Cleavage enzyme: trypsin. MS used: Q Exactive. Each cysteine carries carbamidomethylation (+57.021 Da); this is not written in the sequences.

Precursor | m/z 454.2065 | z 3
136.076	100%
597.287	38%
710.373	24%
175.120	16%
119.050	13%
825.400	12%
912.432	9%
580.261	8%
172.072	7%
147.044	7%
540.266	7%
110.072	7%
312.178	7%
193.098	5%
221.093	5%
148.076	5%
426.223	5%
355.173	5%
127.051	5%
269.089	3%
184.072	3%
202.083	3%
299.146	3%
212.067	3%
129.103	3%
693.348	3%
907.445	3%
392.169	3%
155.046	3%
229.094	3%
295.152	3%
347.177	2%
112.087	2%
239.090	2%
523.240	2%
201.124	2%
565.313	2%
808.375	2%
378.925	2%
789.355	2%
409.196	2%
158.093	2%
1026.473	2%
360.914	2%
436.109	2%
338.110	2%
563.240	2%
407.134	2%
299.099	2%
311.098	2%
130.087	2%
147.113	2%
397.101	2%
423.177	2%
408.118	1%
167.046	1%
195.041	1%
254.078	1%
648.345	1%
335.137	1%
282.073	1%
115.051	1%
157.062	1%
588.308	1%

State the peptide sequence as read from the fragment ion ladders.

Precursor at m/z 454.2065 and 3+, hence neutral mass 1359.598 Da.

y ions, from the C-terminus, starting at water plus a proton (19.018):
y1 175.120: +156.102 = R
y2 312.178: +137.058 = H
y3 426.223: +114.045 = N
y4 540.266: +114.043 = N
y5 597.287: +57.021 = G
y6 710.373: +113.086 = L/I
y7 825.400: +115.027 = D
y8 912.432: +87.032 = S
y9 1026.473: +114.041 = N
Last y -> MH+ (whole peptide): 334.13 = residues left unassigned

Beginning at a proton (1.007), read the b ions from the N-terminus:
b2 221.093: +220.086 = a gap that could be G + Y
b3 335.137: +114.044 = N

That gives <gap 220.086>NNSDLGNNHR; these steps do not settle the rest. L stands for leucine or isoleucine, which have the same mass.

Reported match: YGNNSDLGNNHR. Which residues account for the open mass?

220.086 = YG (calculated 220.085)
Peptide mass: 1359.592 Da (calculated).

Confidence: 0.99
Marked peaks:
110.072	imm H
112.087	imm R-NH3
136.076	imm Y
158.093	y1-NH3
172.072	int. GN
175.120	y1
184.072	int. NS-H2O
193.098	a2
202.083	int. NS
221.093	b2
229.094	int. NN
295.152	y2-NH3
299.146	y5++
312.178	y2
335.137	b3
347.177	y6-NH3++
409.196	y3-NH3
423.177	int. GNNH
426.223	y3
523.240	y4-NH3
540.266	y4
580.261	y5-NH3
597.287	y5
693.348	y6-NH3
710.373	y6
808.375	y7-NH3
825.400	y7
912.432	y8
1026.473	y9